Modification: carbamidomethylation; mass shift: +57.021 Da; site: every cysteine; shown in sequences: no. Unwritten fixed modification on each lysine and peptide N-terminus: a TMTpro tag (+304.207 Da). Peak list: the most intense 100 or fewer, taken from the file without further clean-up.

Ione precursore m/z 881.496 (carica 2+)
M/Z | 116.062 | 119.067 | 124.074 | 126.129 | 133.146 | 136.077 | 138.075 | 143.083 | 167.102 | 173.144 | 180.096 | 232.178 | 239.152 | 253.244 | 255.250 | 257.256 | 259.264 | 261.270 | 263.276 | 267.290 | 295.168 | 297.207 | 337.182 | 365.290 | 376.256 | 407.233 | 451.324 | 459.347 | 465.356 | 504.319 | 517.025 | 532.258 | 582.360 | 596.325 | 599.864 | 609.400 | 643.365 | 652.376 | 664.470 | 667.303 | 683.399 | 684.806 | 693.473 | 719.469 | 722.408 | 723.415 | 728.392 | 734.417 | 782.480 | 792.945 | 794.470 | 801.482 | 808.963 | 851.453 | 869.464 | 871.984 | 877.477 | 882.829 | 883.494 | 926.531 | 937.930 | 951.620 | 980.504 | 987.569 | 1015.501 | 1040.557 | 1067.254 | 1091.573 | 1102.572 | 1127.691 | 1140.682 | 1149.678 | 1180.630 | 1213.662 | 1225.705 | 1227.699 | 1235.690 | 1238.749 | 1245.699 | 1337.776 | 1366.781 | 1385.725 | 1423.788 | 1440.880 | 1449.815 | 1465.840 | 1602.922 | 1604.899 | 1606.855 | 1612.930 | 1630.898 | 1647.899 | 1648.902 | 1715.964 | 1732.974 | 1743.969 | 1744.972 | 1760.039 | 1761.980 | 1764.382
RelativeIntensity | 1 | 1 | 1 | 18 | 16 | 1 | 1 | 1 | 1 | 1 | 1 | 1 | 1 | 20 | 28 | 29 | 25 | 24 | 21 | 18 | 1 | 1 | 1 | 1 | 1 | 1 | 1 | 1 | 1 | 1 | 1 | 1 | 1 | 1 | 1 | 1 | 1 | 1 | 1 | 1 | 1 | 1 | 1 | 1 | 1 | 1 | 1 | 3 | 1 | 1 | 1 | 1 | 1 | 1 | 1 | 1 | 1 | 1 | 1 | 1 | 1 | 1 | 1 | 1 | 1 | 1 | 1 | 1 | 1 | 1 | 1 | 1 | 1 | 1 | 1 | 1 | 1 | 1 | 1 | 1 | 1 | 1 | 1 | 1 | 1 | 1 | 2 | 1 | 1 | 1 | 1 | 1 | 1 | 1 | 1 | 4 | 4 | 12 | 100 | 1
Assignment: AQFANSGLSMK
Conf.: 0.60
Competing matches: other (prob. 0.40)
Fragment matches: 126.129 (reporter ion) | 133.146 (reporter ion) | 376.256 (b1) | 451.324 (y1) | 504.319 (b2) | 582.360 (y2) | 652.376 (y3-NH3) | 722.408 (b4) | 782.480 (y4) | 926.531 (y6) | 980.504 (b7) | 1040.557 (y7) | 1180.630 (b9) | 1761.980 (precursor)

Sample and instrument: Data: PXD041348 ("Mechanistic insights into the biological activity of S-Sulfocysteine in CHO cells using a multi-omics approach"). In terms of species, the sample is from Cricetulus griseus. Sample conditions: run type: fraction series; strain: CHO-K1 GS; material: cells; extract: tryptic peptides, high pH reversed-phase fraction; fraction: fraction 4. Digest: trypsin. Mass spectrometer used: timsTOF Pro.